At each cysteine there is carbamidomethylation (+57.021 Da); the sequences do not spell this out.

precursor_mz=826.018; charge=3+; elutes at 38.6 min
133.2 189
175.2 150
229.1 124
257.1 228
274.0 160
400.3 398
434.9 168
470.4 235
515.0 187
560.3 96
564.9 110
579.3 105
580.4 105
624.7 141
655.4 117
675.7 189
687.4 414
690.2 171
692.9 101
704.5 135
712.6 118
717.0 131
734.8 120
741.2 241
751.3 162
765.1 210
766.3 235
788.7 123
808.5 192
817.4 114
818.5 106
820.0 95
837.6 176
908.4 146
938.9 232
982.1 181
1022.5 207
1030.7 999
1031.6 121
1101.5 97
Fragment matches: 1030.7 y_18 2+ | 687.4 y_18 3+ | 400.3 y_3 | 938.9 y_16 2+ | 257.1 b_2 | 515.0 y_4 | 982.1 y_17 2+ | 837.6 y_14 2+ | 175.2 y_1 | 229.1 a_2 | 692.9 b_12-H2O 2+ or b_18 3+ | 1101.5 y_19-H2O 2+
Match: (fo)-DICPSAMGYHNQGHDSYDPKR
Estimated confidence: medium, 75%
Lower-ranked matches: none close
Neutral mass: 2475.032 Da

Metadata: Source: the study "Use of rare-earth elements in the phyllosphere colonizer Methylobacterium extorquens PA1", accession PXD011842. Source species: Methylorubrum extorquens PA1. Enzymatic digestion was performed using trypsin. The mass spectrometer used was Orbitrap Fusion, with HCD as the fragmentation method. MS2 resolution: low (0.5 m/z tolerance).